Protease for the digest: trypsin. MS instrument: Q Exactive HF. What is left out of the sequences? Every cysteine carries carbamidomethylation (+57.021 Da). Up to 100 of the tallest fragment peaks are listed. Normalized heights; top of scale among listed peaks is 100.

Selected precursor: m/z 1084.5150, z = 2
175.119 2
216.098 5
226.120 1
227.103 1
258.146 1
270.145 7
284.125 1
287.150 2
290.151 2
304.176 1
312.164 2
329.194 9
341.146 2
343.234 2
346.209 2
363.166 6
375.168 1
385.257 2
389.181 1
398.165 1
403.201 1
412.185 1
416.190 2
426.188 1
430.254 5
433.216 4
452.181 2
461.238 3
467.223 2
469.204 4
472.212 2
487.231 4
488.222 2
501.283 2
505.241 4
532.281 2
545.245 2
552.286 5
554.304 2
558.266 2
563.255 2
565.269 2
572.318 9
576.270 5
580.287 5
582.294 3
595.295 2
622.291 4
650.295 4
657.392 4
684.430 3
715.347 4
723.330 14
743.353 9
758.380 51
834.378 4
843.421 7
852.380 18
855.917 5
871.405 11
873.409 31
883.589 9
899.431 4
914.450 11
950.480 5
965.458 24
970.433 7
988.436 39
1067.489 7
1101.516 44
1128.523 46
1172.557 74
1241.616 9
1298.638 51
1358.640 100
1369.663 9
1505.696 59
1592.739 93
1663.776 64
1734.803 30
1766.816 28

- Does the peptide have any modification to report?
  Negative.

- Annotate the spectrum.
  175.119 is y1 +R; 329.194 is y3 +PG; 501.283 is y5 +AT; 572.318 is y6 +A; 758.380 is y8 +GE; 873.409 is y9 +D; 988.436 is y10 +D; 1101.516 is y11 +I; 1172.557 is y12 +A; 1358.640 is y13 +W; 1505.696 is y14 +F; 1592.739 is y15 +S; 1663.776 is y16 +A; 1734.803 is y17 +A; 216.098 is b2 +SQ; 363.166 is b3 +F; 505.241 is b5 +AA; 1067.489 is b10; 312.164 is y3-NH3; 554.304 is y6-H2O; 970.433 is y10-H2O; 416.190 is b4-H2O; 487.231 is b5-H2O; 558.266 is b6-H2O; 270.145 is internal-ATP; 290.151 is internal-FAA

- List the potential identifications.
    SQFAAASFWAIDDGEAATPGR (90%)

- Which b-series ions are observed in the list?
  b2, b3, b5 and b10.

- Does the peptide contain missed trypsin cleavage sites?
  No, none.

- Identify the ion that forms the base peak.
  Assignment for m/z 1358.640: y13, i.e. the last 13 residues (WAIDDGEAATPGR), charge 1+.